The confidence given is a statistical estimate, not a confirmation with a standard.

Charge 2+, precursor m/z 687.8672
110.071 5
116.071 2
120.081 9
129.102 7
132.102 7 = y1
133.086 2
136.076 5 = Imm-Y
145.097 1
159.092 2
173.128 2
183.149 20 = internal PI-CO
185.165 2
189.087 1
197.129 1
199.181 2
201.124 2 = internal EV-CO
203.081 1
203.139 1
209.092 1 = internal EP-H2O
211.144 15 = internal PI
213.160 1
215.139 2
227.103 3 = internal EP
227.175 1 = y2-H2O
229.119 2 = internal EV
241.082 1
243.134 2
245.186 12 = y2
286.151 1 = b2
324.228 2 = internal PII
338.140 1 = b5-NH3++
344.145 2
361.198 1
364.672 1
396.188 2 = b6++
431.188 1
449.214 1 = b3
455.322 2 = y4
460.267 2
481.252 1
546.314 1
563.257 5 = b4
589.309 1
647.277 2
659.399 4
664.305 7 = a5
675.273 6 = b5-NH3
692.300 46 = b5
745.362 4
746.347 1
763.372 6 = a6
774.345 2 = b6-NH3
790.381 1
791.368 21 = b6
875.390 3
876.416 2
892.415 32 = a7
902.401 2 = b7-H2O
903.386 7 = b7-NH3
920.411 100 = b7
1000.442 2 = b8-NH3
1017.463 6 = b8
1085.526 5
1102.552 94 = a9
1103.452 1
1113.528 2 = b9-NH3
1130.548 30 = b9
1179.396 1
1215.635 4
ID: REYNEVEPIIL
Match probability: 99%
Not ruled out: n/a
Theoretical neutral mass: 1373.7191 Da | Mass error: +0.6 ppm | Matched intensity: 84% | Backbone bonds with an ion: 9 of 10 | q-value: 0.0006 | From protein: GDP-L-fucose synthase (GFUS, Q13630) | Residues: 232-242 | Protein's organism: Homo sapiens

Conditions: Sample origin: Homo sapiens. Sample details: material: lung tumor tissue; clinical group: non-small cell lung carcinoma; extract: MHC class I immunoprecipitation (W6/32), eluted peptides. Protease treatment was omitted before the peptides were measured. The mass spectrometer was orbitrap.